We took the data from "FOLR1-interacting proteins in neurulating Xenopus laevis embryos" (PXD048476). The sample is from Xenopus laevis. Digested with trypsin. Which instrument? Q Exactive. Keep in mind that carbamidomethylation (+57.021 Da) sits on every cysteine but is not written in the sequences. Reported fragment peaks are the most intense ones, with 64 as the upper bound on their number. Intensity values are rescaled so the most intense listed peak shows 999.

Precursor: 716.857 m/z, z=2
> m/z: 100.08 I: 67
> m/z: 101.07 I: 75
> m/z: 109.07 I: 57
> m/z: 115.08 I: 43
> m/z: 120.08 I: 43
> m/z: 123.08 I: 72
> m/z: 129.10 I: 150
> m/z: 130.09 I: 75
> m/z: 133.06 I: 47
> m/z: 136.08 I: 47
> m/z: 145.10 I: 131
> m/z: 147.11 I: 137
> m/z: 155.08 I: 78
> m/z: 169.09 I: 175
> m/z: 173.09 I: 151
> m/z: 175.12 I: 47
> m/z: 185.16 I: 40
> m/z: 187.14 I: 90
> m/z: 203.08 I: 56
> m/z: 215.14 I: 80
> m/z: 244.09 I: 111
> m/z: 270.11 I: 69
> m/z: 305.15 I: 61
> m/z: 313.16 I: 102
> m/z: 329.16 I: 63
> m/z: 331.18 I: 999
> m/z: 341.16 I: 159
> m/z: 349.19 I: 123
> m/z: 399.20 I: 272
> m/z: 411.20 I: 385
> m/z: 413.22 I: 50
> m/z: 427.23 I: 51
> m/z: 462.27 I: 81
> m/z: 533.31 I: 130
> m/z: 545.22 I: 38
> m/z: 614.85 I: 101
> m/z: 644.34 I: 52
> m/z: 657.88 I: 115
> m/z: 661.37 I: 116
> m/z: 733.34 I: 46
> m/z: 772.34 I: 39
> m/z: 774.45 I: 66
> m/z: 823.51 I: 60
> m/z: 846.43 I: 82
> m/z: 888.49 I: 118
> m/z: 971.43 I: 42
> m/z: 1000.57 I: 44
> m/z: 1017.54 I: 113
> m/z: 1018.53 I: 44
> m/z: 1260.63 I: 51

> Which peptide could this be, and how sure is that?
ATDQENIQAIW(ox)K
Assignment confidence: fairly confident, 90%
Runners-up: none close

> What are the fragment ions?
- 101.07: immonium Q
- 129.10: y(1)-H2O
- 130.09: y(1)-NH3
- 145.10: a(2)
- 147.11: y(1)
- 155.08: b(2)-H2O
- 173.09: b(2)
- 270.11: b(3)-H2O
- 331.18: y(2)-H2O
- 349.19: y(2)
- 427.23: int NIQA
- 462.27: y(3)
- 533.31: y(4)
- 545.22: b(5)
- 644.34: y(5)-NH3
- 661.37: y(5)
- 772.34: b(7)
- 774.45: y(6)
- 888.49: y(7)
- 971.43: b(9)
- 1017.54: y(8)
- 1260.63: y(10)